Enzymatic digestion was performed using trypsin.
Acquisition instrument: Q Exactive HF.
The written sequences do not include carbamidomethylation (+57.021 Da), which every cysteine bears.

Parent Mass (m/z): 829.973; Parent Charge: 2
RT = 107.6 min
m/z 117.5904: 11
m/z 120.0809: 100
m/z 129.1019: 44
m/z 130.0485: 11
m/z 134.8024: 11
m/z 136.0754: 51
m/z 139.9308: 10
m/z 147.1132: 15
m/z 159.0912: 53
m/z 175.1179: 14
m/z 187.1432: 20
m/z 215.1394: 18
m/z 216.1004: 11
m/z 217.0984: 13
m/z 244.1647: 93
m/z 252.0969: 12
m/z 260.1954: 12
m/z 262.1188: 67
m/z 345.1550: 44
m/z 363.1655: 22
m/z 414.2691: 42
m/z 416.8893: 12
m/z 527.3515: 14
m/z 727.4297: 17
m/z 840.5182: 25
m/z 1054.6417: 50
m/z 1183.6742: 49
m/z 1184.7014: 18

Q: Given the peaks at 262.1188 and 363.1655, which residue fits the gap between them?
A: Taking the difference yields 101.0467, in agreement with threonine (T), residue mass 101.0477.

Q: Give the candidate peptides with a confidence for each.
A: FNTLETLIEAIGLPK
Confidence in the match: 99%

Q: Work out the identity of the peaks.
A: {"y1": 147.11, "y2": 244.16, "y4": 414.27, "y5": 527.35, "y7": 727.43, "y8": 840.52, "y10": 1054.64, "y11": 1183.67, "b2": 262.12, "b3": 363.17, "y1-H2O": 129.10, "b3-H2O": 345.16, "internal TL-CO": 187.14, "internal TL": 215.14, "imm F": 120.08}